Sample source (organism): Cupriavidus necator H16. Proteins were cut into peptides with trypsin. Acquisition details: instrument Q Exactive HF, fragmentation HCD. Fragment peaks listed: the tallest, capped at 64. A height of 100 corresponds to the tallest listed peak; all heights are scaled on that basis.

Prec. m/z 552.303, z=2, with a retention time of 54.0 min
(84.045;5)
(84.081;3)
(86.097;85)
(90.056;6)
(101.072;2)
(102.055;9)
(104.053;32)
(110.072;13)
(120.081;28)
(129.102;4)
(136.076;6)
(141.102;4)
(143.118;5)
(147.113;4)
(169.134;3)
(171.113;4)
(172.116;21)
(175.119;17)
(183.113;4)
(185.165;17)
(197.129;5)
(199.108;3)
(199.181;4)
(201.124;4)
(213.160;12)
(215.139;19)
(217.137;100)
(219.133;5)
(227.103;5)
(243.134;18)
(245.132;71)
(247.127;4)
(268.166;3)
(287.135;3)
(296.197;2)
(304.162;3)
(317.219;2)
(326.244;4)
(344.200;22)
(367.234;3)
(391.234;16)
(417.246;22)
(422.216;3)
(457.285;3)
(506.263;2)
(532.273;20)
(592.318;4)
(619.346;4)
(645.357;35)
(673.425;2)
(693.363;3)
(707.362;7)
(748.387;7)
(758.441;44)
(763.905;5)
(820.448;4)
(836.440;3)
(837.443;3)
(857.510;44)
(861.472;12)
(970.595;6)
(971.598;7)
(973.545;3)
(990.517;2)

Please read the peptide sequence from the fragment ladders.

The neutral mass of the precursor (m/z 552.303, 2+) is 1102.591 Da.

Beginning at water plus a proton (19.018), read the y ions from the C-terminus:
y1 147.113: +128.095 = K
y3 391.234: +244.121 = a gap (could be F + P, or L/I + M, in either order)
y4 506.263: +115.029 = D
y5 619.346: +113.083 = L/I
y6 748.387: +129.041 = E
y7 861.472: +113.085 = L/I
y8 990.517: +129.045 = E
Delta (MH+ - last y): 113.08 = L/I

Reading, N- to C-terminus: LELELD[gap 244.121]K (unresolved stretches are given as masses). L is written for L/I.

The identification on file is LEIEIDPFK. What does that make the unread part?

244.121 Da is PF, whose residues add up to 244.121.
Calculated mass 1102.591 Da; observed 1102.591 Da.

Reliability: 99%
Identified fragments:
  84.045 Imm-E-H2O
  84.081 Imm-K-NH3
  86.097 Imm-L/I
  102.055 Imm-E
  120.081 Imm-F
  129.102 y1-H2O+
  147.113 y1+
  215.139 a2+
  243.134 b2+
  391.234 y3+
  506.263 y4+
  619.346 y5+
  748.387 y6+
  861.472 y7+
  990.517 y8+
Apparently also in the isolation window: MLVLIDIER (2+), giving y1+ 175.119, b2+ 245.132, y2+ 304.162, b3+ 344.200, y3+ 417.246, b4+ 457.285, y4+ 532.273, y5+ 645.357, y6+ 758.441, y7+ 857.510, y8+ 970.595